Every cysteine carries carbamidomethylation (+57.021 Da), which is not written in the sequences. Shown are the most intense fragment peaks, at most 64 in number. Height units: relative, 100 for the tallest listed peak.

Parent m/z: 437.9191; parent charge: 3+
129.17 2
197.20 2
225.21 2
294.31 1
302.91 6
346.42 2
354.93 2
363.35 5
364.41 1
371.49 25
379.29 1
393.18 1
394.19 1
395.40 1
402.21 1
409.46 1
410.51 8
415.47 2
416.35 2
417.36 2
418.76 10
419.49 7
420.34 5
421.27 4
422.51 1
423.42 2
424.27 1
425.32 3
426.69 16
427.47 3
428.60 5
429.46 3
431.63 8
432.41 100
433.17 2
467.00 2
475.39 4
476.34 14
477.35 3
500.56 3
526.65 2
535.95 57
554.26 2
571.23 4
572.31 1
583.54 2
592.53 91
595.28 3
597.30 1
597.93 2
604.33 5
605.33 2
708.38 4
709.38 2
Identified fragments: y3+ +STR (363.35); y4+ +I (476.34); y5+ +K (604.33); y5++ (302.91); y6++ +H (371.49); y8++ +EE (500.56); y9++ +A (535.95); y10++ +I (592.53); b5+ (571.23); b6+ +H (708.38); b7++ +K (418.76); b8++ +I (475.39); y7-H2O++ (426.69); b4-NH3+ (425.32); y3+ M+1 (364.41); y4+ M+1 (477.35); b5+ M+1 (572.31); y5+ M+1 (605.33); b6+ M+1 (709.38)
Rank 1: KIAEEHKISTR [firm]
Modified residues: none | Formula: C56H98N18O18 | Monoisotopic mass: 1310.7306 Da | Mass error: +3.7 ppm | Intensity explained: 57% | Cleavages seen: 7 of 10 | Source protein: Ribosome-recycling factor (frr, O51147) | Species: Borreliella burgdorferi | Observed mass: 1310.735 Da

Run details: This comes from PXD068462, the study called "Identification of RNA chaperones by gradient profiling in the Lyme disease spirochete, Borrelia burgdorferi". Sample organism: Borreliella burgdorferi. Gradient profiling of Borrelia burgdorferi lysate on a glycerol gradient to find RNA-binding proteins that co-sediment with small RNAs and nascent mRNAs. Proteins in each gradient fraction of one lysate were identified by label-free LC-MS/MS; candidate proteins were then tested for RNA chaperone activity in vitro. Sample details: run type: fraction series; strain: B31-5A4; material: cell lysate; medium: BSK-II medium; extract: glycerol gradient 10-40% fraction; fraction: fraction 1. Protease used: trypsin. Instrument = LTQ Orbitrap Velos; fragmentation = CID. MS2 resolution: low (0.5 m/z tolerance).